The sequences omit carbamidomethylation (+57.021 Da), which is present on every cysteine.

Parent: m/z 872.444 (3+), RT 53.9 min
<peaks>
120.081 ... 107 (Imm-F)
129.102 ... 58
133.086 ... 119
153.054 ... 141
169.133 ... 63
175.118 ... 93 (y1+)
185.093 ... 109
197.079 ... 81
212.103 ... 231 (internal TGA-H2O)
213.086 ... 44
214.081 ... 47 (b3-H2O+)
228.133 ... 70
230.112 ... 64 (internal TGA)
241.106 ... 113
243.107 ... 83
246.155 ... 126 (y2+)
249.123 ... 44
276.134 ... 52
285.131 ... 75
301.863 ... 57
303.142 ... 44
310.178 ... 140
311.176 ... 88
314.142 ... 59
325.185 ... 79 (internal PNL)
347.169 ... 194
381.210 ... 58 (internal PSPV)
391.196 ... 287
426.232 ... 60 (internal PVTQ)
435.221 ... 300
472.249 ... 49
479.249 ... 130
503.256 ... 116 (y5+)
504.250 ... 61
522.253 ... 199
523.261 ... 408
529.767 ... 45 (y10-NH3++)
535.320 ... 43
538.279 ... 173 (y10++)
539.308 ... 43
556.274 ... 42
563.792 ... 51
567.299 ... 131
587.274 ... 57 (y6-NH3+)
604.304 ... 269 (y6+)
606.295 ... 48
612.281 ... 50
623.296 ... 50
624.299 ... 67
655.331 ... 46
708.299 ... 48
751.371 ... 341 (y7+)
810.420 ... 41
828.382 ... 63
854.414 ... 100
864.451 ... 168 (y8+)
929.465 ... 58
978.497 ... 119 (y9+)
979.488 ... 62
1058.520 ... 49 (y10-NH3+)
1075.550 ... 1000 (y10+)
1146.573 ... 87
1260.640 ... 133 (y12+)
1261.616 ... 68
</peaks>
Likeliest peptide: GSSPSPVTQLSSVQNAPNLFTGAEAR [good]
Intensity explained: 44% | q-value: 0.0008 | Order taken from the database: G1-Q14, N15-A16, G22-E24

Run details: Digestion was done with trypsin. Setup: Q Exactive, HCD.